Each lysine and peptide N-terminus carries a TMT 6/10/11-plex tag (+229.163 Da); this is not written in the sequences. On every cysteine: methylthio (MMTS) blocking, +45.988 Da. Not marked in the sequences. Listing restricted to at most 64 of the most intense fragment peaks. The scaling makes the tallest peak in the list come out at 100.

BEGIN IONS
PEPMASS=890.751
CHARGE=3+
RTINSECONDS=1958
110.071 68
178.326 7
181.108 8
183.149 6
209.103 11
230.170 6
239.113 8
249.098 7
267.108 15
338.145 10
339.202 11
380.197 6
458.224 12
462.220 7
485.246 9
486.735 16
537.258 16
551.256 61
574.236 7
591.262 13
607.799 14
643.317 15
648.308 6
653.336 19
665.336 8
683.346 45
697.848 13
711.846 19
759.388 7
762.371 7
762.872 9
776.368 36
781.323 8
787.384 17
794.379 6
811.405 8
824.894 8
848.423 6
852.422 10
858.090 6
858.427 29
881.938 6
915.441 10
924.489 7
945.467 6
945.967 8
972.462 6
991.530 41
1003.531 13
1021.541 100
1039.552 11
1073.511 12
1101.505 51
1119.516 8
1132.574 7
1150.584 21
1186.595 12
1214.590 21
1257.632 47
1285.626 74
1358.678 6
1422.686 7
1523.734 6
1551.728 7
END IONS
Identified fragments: none
Top hit: no peptide assigned
Observed mass: 2669.231 Da

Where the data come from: In terms of species, the sample is from Mus musculus. Conditions of this sample: strain: C57BL/6J; material: quadriceps muscle; extract: TiO2 phosphopeptide enrichment (acetyl-lysine flow-through); sex: female; mixed groups: young, aged, aged + Corylin, pooled reference. Digestion protease: trypsin. Mass spectrometer: Orbitrap Fusion Lumos.